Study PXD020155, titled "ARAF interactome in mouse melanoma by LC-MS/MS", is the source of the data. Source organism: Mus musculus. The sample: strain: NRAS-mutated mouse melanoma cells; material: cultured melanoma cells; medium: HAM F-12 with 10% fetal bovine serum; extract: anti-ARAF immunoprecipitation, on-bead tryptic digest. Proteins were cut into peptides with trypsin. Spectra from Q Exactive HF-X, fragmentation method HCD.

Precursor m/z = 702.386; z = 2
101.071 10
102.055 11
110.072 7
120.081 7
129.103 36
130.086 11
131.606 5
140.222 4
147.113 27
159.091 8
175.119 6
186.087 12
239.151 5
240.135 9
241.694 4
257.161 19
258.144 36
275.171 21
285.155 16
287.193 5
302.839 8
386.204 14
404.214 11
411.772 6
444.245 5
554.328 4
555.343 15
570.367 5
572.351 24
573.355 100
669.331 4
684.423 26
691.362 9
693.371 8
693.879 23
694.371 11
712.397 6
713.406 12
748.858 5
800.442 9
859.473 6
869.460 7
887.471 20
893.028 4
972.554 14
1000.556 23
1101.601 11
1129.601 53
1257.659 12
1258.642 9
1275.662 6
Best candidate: SAWRVISSIEQK, confident
Theoretical neutral mass: 1402.7569 Da
Matched intensity: 56%
Cleavages seen: 6 of 11
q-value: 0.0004
Measured neutral mass: 1402.757 Da
Stretches of unproven order: S1-I6
Peak assignments:
ion	m/z
y1	147.113
y2	275.171
y3	404.214
y6	691.362
b6	713.406
b7	800.442
b8	887.471
b8^2+	444.245
b9	1000.556
b10	1129.601
b11	1257.659
y1-H2O	129.103
y1-NH3	130.086
y2-H2O	257.161
y2-NH3	258.144
y3-H2O	386.204
b8-H2O	869.460
a8	859.473
a10	1101.601
precursor-NH3^2+	693.879
internal WRVI	555.343
immonium Q	101.071
immonium E	102.055
immonium W	159.091